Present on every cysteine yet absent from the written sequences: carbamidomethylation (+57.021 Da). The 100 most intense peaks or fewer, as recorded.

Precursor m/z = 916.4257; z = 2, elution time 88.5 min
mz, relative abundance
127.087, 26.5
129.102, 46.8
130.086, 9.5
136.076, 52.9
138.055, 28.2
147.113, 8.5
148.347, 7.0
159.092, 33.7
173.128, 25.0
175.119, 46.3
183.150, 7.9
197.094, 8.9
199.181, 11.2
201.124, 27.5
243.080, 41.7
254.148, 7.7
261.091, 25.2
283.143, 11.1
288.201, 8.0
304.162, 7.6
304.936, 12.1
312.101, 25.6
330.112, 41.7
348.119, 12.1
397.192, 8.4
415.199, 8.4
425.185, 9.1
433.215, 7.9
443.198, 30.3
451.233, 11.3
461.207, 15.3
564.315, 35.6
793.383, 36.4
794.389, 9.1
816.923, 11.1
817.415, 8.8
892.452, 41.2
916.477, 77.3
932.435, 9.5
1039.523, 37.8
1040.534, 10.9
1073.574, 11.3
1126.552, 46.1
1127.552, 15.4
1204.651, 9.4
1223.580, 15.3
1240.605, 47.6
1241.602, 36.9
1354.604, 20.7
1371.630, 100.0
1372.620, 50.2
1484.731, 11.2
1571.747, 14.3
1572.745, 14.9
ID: (+42.01)-AM(+15.99)SIMNSFVNDIFER (good)
Modifications: acetylation on the N-terminus and oxidation on M2
Chemical formula: C79H122N20O26S2
Calculated mass: 1830.8281 Da
Precursor mass error: +4.8 ppm
Measured neutral mass: 1830.837 Da
Order not fixed by the main ion series: A1-M2, N10-D11
Peak assignments: internal SI-CO (173.13) | y1 (175.12) | b2-CH4SO (197.09) | internal SI (201.12) | b2-H2O (243.08) | b2 (261.09) | y2 (304.16) | b3-H2O (330.11) | b3 (348.12) | y3-H2O (433.22) | b4-H2O (443.20) | y3 (451.23) | b4 (461.21) | y4 (564.32) | y6 (793.38) | y6 M+1 (794.39) | y7 (892.45) | y8 (1039.52) | y8 M+1 (1040.53) | y9 (1126.55) | y9 M+1 (1127.55) | y10-NH3 (1223.58) | y10 (1240.61) | y10 M+1 (1241.60) | y11-NH3 (1354.60) | y11 (1371.63) | y12 (1484.73) | y13 (1571.75) | y13 M+1 (1572.75)

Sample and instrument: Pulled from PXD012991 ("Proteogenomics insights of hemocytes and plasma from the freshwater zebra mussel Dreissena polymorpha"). Species: Dreissena polymorpha. The proteins underwent trypsin digestion. Instrument = Q Exactive.